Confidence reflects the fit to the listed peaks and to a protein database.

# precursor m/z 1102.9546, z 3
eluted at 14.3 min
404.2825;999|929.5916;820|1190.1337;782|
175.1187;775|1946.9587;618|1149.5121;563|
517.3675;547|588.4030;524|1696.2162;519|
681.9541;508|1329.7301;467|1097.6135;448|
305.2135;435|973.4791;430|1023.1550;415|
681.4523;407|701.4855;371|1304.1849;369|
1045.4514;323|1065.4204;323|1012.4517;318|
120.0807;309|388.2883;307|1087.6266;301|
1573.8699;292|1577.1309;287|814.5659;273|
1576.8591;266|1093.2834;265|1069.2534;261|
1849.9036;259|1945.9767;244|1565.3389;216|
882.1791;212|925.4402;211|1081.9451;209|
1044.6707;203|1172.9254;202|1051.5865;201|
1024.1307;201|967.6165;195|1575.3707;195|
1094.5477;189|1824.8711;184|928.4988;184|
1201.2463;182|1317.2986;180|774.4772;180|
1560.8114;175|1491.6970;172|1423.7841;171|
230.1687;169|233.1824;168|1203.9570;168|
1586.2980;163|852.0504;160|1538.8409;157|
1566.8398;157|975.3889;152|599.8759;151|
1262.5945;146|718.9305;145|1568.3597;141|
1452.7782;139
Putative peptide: [TMTpro]-VLALLDK[TMTpro]PPFLTQLHSC[Carbamidomethyl]FQTVDR
Estimated confidence: 99%
Not ruled out: none
PTMs: a TMTpro tag on the N-terminus, a TMTpro tag on K7 and carbamidomethylation on C17
Elemental formula: C139[13C]14H246N34[15N]4O40S
Monoisotopic mass: 3305.8455 Da
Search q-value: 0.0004
Source protein: Protein kinase C alpha type (PRKCA, P17252)
Observed mass: 3305.842 Da
Labelled peaks: y1 = 175.1187; y8 = 1012.4517; y9 = 1149.5121; y10 = 1262.5945; y12 = 1491.6970; y16 = 1945.9767; y16(2+) = 973.4791; b1 = 404.2825; b2 = 517.3675; b3 = 588.4030; b4 = 701.4855; b5 = 814.5659; b6 = 929.5916; b7(2+) = 681.4523; b10(2+) = 852.0504; int(K[TMTpro]PPF) = 774.4772; F immonium = 120.0807; tag ion = 305.2135; b7(2+) iso1 = 681.9541

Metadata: Sample origin: Homo sapiens. The sample: run type: fraction series; material: spinal cord tissue; extract: high-pH reversed-phase peptide fraction; fraction: 58. The proteins had been digested by trypsin. Instrument: Orbitrap Astral; fragmentation: HCD.